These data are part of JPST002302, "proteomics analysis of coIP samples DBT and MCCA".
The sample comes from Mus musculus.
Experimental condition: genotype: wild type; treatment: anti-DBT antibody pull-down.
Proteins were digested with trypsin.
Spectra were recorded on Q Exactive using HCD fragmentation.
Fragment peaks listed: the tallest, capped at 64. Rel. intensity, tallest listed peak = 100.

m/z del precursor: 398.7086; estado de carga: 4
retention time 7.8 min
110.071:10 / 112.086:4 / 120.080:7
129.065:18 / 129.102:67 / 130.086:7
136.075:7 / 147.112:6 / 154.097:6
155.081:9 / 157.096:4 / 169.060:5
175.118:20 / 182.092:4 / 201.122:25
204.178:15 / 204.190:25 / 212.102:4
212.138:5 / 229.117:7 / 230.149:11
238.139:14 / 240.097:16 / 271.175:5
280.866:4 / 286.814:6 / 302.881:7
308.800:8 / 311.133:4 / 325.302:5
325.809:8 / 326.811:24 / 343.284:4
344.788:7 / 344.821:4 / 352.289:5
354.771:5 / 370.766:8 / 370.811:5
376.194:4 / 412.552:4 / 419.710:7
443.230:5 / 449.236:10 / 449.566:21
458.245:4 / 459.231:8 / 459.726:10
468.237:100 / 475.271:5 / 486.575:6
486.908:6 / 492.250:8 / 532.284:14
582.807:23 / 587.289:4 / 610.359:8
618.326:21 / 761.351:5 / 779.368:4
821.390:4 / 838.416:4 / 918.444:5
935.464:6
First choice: VEQATKPSFESGRR
Chance of being right: 0.99
Monoisotopic mass: 1590.8114 Da | Cleavages seen: 10 of 13 | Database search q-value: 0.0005
Peak assignments:
* 175.118 = y1
* 130.086 = y3(3+)
* 475.271 = y4
* 238.139 = y4(2+)
* 376.194 = y6(2+)
* 838.416 = y7
* 419.710 = y7(2+)
* 935.464 = y8
* 468.237 = y8(2+)
* 532.284 = y9(2+)
* 582.807 = y10(2+)
* 618.326 = y11(2+)
* 412.552 = y11(3+)
* 229.117 = b2
* 458.245 = y4-NH3
* 587.289 = y5-NH3
* 821.390 = y7-NH3
* 918.444 = y8-NH3
* 459.231 = y8-H2O(2+)
* 459.726 = y8-NH3(2+)
* 201.122 = a2
* 212.138 = int TK-H2O
* 230.149 = int TK
* 112.086 = immonium R-NH3
* 120.080 = immonium F